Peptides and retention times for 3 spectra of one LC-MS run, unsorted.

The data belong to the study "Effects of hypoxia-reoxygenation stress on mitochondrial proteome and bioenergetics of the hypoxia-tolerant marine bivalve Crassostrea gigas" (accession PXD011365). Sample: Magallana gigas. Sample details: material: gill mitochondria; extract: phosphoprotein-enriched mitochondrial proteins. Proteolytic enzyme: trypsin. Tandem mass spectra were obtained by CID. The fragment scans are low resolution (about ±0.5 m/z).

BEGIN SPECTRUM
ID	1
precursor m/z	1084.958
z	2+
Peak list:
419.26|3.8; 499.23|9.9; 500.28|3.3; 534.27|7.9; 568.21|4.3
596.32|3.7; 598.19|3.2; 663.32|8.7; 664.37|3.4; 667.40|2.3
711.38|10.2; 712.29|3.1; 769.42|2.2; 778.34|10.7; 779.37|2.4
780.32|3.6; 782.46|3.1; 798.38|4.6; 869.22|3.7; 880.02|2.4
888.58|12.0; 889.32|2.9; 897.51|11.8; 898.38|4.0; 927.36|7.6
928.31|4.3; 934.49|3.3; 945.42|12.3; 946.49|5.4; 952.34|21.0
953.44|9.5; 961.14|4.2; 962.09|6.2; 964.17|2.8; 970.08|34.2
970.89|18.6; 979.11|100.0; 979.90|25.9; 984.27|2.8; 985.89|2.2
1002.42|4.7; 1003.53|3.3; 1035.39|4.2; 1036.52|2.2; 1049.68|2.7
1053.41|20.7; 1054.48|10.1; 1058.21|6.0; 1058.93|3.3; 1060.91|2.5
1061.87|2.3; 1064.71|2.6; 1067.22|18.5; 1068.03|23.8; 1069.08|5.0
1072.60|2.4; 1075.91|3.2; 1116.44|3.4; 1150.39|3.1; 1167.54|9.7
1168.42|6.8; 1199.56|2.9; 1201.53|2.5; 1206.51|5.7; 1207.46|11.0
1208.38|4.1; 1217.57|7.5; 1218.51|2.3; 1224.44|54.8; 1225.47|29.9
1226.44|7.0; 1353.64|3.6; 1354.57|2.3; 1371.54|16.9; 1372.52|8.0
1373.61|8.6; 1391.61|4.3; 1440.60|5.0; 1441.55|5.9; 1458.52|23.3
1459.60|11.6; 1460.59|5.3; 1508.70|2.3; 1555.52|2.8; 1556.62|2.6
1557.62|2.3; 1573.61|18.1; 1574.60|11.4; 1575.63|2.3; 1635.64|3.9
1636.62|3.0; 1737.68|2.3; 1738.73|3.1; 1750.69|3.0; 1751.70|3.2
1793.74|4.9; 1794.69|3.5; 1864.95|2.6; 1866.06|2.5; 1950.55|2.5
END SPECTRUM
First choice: LVYGYDSFGNTC(+71.04)DEDNTGK [good]
Peak labels: 979.11 y17++, 1224.44 y11, 970.08 y17-H2O++, 1225.47 y11 isotope, 1458.52 y13, 952.34 y8, 1053.41 y9, 1573.61 y14, 1371.54 y12, 945.42 b8, 888.58 y16-H2O++, 897.51 y16++, 1459.60 y13 isotope, 1574.60 y14 isotope, 1207.46 y11-NH3, 778.34 y7, 711.38 b6, 1054.48 y9 isotope, 1167.54 y10, 953.44 y8 isotope, 663.32 y6, 1373.61 b12-H2O, 1372.52 y12 isotope, 534.27 y5, 927.36 b8-H2O, 1217.57 b11, 1168.42 y10 isotope, 1441.55 y13-NH3, 1206.51 y11-H2O, 946.49 b8 isotope, 1440.60 y13-H2O, 1793.74 y16, 1002.42 b9, 798.38 b7, 1391.61 b12, 928.31 b8-H2O isotope, 568.21 a5, 1035.39 y9-H2O, 1208.38 y11-NH3 isotope, 1635.64 b14, 419.26 y4, 596.32 b5, 780.32 b7-H2O, 1794.69 y16 isotope, 1116.44 b10, 664.37 y6 isotope, 1003.53 b9 isotope, 1751.70 b15 isotope, 1075.91 parent-H2O++, 1150.39 y10-NH3, 712.29 b6 isotope, 1750.69 b15, 1636.62 b14 isotope, 1199.56 b11-H2O, 1555.52 y14-H2O, 779.37 y7 isotope, 1218.51 b11 isotope, 1036.52 y9-H2O isotope
Retention time: 89.0 min

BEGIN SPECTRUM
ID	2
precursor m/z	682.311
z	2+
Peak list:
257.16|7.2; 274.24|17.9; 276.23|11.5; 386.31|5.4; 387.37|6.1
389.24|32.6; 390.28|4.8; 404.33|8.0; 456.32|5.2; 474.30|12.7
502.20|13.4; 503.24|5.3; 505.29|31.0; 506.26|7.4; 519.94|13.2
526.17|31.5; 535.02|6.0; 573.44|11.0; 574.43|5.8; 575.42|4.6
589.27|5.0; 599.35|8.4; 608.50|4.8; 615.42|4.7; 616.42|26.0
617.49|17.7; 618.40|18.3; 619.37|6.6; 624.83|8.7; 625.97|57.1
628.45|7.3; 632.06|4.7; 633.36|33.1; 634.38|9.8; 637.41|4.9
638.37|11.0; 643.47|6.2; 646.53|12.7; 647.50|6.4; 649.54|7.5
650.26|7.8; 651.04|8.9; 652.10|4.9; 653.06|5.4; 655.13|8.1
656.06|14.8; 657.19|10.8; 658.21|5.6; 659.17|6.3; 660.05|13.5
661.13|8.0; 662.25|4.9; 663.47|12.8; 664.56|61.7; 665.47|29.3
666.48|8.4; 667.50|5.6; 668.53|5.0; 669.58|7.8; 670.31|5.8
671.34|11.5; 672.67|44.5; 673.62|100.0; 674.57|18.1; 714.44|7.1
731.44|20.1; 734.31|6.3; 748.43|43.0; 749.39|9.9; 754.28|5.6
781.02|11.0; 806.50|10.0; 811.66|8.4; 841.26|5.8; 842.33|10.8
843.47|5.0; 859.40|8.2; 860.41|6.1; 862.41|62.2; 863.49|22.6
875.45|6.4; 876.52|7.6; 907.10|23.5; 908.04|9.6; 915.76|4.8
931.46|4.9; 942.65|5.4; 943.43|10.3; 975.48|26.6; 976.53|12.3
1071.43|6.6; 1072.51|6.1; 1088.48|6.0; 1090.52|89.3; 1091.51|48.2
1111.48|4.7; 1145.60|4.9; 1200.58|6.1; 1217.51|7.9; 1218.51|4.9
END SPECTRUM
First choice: LC(+57.02)DLNDQTQEK [firm]
Peak labels: 673.62 parent-H2O++, 1090.52 y9, 862.41 y7, 625.97 y10++, 1091.51 y9 isotope, 748.43 y6, 633.36 y5, 389.24 b3, 505.29 y4, 975.48 y8, 616.42 b5 or y5-NH3, 863.49 y7 isotope, 731.44 b6, 274.24 b2, 502.20 b4, 474.30 a4, 976.53 y8 isotope, 276.23 y2, 842.33 b7-NH3, 943.43 b8-NH3, 749.39 y6 isotope, 634.38 y5 isotope, 599.35 b5-NH3, 859.40 b7, 404.33 y3, 1217.51 b10, 506.26 y4 isotope, 1071.43 b9-NH3, 1200.58 b10-NH3, 1088.48 b9, 386.31 y3-H2O, 503.24 b4 isotope, 843.47 b7-NH3 isotope, 1218.51 b10 isotope, 390.28 b3 isotope, 615.42 y5-H2O
Retention time: 33.6 min

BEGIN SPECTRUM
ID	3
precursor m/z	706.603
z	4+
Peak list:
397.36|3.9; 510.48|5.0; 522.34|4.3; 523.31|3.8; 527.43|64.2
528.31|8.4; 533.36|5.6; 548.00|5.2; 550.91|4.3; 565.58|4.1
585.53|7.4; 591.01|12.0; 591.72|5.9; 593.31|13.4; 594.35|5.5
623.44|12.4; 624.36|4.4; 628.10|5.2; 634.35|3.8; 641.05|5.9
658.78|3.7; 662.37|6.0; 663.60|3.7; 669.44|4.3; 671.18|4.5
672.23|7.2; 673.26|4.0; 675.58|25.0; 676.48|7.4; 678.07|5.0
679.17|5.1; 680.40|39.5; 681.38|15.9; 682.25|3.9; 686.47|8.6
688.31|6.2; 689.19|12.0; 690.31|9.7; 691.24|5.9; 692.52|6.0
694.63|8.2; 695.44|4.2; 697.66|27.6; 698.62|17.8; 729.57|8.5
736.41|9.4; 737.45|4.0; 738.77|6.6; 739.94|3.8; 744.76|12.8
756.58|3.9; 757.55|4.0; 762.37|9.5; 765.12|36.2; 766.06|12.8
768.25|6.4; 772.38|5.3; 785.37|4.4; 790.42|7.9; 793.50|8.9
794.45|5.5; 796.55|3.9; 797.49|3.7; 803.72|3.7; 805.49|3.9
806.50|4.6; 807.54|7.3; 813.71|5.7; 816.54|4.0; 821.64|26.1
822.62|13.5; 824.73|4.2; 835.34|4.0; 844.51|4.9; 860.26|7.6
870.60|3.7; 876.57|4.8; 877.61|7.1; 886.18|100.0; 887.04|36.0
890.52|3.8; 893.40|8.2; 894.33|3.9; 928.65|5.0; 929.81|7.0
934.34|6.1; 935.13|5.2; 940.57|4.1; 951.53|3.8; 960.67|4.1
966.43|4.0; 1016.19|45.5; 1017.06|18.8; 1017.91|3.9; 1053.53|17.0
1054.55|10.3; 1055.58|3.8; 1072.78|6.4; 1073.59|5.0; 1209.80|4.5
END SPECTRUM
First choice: KHTLPDLPYDYNALEPYISADIM(+15.99)K [firm]
Peak labels: 886.18 b15++, 527.43 y9++, 1016.19 b17++, 680.40 y6, 765.12 b13++, 821.64 b14++, 1053.53 y9, 681.38 y6 isotope, 593.31 y5, 744.76 b19+++, 623.44 b16+++, 591.01 b10++ or b15+++, 1054.55 y9 isotope, 793.50 y7, 729.57 b12++, 893.40 b23+++ or y23-H2O+++, 692.52 b6, 794.45 y7 isotope, 594.35 y5 isotope, 522.34 y4, 805.49 b7
Retention time: 122.6 min